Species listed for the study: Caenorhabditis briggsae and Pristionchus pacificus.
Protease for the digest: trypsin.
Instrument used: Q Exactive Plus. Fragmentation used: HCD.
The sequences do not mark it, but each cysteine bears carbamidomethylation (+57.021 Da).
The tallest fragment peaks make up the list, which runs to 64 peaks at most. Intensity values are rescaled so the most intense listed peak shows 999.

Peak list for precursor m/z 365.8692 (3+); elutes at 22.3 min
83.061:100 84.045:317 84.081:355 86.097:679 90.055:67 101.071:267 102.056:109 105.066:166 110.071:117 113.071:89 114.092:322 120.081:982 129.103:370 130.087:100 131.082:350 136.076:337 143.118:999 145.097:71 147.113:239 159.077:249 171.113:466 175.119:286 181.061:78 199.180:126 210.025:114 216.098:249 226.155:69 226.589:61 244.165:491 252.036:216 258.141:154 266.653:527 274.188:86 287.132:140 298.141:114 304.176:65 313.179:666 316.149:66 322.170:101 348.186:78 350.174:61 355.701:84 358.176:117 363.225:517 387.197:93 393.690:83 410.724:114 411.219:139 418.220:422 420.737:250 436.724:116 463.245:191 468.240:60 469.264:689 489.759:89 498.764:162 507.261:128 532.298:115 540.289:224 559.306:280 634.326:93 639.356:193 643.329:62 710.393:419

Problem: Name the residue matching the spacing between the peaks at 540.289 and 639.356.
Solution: Delta = 99.067; match: valine (V) (residue mass 99.068).

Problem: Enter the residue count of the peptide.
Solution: Length: 10 residues.

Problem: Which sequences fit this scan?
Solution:
- VASQAVEHVR (almost certain, 99%)

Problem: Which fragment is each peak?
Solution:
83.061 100 ?
84.045 317 imm E-H2O
84.081 355 ?
86.097 679 ?
90.055 67 ?
101.071 267 imm Q
102.056 109 imm E
105.066 166 ?
110.071 117 imm H
113.071 89 ?
114.092 322 ?
120.081 982 ?
129.103 370 ?
130.087 100 ?
131.082 350 ?
136.076 337 ?
143.118 999 a(2)
145.097 71 ?
147.113 239 ?
159.077 249 ?
171.113 466 b(2)
175.119 286 y(1)
181.061 78 ?
199.180 126 ?
210.025 114 ?
216.098 249 ?
226.155 69 ?
226.589 61 ?
244.165 491 ?
252.036 216 ?
258.141 154 b(3)
266.653 527 ?
274.188 86 y(2)
287.132 140 ?
298.141 114 ?
304.176 65 ?
313.179 666 ?
316.149 66 ?
322.170 101 ?
348.186 78 ?
350.174 61 ?
355.701 84 y(6)²⁺
358.176 117 ?
363.225 517 ?
387.197 93 ?
393.690 83 ?
410.724 114 y(7)-H2O²⁺
411.219 139 y(7)-NH3²⁺
418.220 422 ?
420.737 250 ?
436.724 116 ?
463.245 191 y(8)²⁺
468.240 60 ?
469.264 689 ?
489.759 89 y(9)-H2O²⁺
498.764 162 y(9)²⁺
507.261 128 ?
532.298 115 ?
540.289 224 y(4)
559.306 280 ?
634.326 93 ?
639.356 193 y(5)
643.329 62 ?
710.393 419 y(6)

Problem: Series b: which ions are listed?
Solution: b2 and b3.

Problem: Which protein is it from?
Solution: Pgp-2 (WBGene00092396, A0A2A6BRW1, Pristionchus pacificus), residues 890 to 899.